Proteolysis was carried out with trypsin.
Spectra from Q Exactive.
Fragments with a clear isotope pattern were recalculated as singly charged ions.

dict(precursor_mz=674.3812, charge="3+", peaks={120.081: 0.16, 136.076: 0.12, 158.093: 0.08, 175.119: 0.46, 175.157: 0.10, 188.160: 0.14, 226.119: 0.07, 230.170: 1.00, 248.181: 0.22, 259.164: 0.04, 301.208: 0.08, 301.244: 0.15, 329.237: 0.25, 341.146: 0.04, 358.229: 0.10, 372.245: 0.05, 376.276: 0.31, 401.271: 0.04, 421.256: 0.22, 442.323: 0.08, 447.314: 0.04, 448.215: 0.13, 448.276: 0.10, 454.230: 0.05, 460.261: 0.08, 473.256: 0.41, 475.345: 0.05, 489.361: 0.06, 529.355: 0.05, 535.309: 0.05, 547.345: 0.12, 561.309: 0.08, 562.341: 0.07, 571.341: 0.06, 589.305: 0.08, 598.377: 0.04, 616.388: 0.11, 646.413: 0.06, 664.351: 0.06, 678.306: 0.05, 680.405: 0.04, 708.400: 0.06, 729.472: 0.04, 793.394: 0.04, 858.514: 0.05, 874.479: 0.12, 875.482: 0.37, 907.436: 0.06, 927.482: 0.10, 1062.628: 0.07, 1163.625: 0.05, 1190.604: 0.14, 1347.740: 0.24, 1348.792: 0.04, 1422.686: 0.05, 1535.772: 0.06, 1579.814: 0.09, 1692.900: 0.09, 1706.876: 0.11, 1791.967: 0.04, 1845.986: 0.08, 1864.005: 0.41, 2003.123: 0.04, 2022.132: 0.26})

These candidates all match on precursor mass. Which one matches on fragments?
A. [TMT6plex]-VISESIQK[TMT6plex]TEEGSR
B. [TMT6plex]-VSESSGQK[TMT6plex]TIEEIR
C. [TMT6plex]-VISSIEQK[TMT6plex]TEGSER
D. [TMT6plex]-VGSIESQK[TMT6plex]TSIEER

It's C: [TMT6plex]-VISSIEQK[TMT6plex]TEGSER. For the b and y ions, the match counts are 10 for A, 3 for B, 12 for C and 3 for D.

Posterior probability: 99%
Assigned peaks:
intact tag	230.170
y1	175.119
b1	329.237
a1	301.244
y4	448.215
b4	616.388
y13	1692.900
y12	1579.814
y1-NH3	158.093
b2	442.323
y8	1163.625
b3	529.355
y6	678.306
b6	858.514
b4-H2O	598.377
b5	729.472